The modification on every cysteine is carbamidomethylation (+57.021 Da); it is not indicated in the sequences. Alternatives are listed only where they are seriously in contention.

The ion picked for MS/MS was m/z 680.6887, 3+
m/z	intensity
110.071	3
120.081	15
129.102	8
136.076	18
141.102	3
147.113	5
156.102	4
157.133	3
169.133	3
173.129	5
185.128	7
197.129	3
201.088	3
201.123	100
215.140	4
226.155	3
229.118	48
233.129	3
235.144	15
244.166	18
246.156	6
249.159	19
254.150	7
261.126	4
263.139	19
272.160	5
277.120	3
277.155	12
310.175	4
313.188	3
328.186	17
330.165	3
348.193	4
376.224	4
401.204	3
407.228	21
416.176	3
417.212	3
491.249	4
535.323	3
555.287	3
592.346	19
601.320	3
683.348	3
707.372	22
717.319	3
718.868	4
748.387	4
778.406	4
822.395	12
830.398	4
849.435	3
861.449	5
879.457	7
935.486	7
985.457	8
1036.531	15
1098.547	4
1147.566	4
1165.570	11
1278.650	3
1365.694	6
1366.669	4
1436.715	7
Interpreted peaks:
m/z 147.113: y1+ +K
m/z 310.175: y2+ +Y
m/z 407.228: y3+ +P
m/z 535.323: y4+ +K
m/z 592.346: y5+ +G
m/z 707.372: y6+ +N[Deamidated]
m/z 822.395: y7+ +D
m/z 935.486: y8+ +L
m/z 1036.531: y9+ +T
m/z 1165.570: y10+ +E
m/z 1278.650: y11+ +L
m/z 1365.694: y12+ +S
m/z 683.348: y12++
m/z 1436.715: y13+ +A
m/z 718.868: y13++
m/z 229.118: b2+ +DI
m/z 328.186: b3+ +V
m/z 491.249: b4+ +Y
m/z 129.102: y1-H2O+
m/z 1147.566: y10-H2O+
m/z 201.123: a2+
m/z 157.133: int. IA-CO
m/z 185.128: int. IA
m/z 197.129: int. TL-H2O
m/z 215.140: int. TL
m/z 226.155: int. KP
m/z 235.144: int. VY-CO
m/z 249.159: int. YI-CO
m/z 254.150: int. IAS-H2O
m/z 263.139: int. VY
m/z 272.160: int. IAS
m/z 277.155: int. YI
m/z 330.165: int. SLE
m/z 348.193: int. YIA
m/z 376.224: int. IVY
m/z 401.204: int. ASLE
m/z 416.176: int. DN[Deamidated]GK
m/z 136.076: imm(Y)
Best hit: DIVYIASLETLDN[Deamidated]GKPYK
Match confidence: 99%
PTMs: deamidation on N13 | Monoisotopic mass: 2039.0463 Da | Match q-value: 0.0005 | Precursor neutral mass: 2039.044 Da | Residues whose order the peaks leave open: D1-I2

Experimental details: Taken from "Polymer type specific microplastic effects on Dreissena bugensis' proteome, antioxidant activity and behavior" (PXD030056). Origin (species): Dreissena rostriformis bugensis. Conditions of this sample: material: digestive gland. The digesting enzyme was trypsin. The instrument was Q Exactive HF-X.